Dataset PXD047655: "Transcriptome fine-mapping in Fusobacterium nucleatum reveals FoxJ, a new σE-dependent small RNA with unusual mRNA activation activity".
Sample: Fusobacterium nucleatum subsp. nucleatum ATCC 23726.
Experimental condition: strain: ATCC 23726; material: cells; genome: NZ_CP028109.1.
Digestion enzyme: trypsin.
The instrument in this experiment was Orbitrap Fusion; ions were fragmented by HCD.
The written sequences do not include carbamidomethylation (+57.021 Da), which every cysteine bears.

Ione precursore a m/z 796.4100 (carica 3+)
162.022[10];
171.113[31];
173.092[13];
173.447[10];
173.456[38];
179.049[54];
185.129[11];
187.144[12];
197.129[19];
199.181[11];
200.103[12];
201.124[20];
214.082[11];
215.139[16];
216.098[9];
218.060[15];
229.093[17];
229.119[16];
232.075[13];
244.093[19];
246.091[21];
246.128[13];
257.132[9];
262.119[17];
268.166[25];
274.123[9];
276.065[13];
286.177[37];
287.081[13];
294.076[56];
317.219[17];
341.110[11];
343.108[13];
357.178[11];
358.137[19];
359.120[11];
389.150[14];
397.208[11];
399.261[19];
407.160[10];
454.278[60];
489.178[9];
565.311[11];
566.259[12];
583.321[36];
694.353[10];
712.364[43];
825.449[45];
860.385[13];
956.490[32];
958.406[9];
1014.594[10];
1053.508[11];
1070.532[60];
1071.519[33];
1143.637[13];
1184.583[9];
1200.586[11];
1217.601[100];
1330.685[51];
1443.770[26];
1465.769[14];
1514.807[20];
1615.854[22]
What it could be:
1) GIMNNEITALIFNMLEEHGIK - 0.99
Formula: C105H171N27O32S2 | Precursor error: +2.4 ppm | Cleavages seen: 13 of 20 | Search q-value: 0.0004 | Protein match: Phosphoribosylaminoimidazole-succinocarboxamide synthase (purC, Q8REV1) | Residues: 47-67 | Organism: Fusobacterium nucleatum | Observed mass: 2386.208 Da | Order not fixed by the main ion series: G1-I2, M3-I7, G19-K21
Peak assignments: b_2 = 171.11 | int. TA = 173.09 | int. AL = 185.13 | int. IT-CO = 187.14 | int. IT-H2O = 197.13 | int. IT = 215.14 | int. NE-CO = 216.10 | int. NN = 229.09 | int. NE = 244.09 | int. MN = 246.09 | int. FN = 262.12 | int. ITA-H2O = 268.17 | int. ITA = 286.18 | y_3 = 317.22 | int. NEI = 357.18 | int. NNE = 358.14 | int. ITAL = 399.26 | y_4 = 454.28 | int. MNNE = 489.18 | y_5-H2O = 565.31 | y_5 = 583.32 | y_6-H2O = 694.35 | y_6 = 712.36 | y_7 = 825.45 | y_8 = 956.49 | y_9-NH3 = 1053.51 | y_9 = 1070.53 | y_10 = 1217.60 | y_11 = 1330.69 | y_12 = 1443.77 | y_13 = 1514.81 | y_14 = 1615.85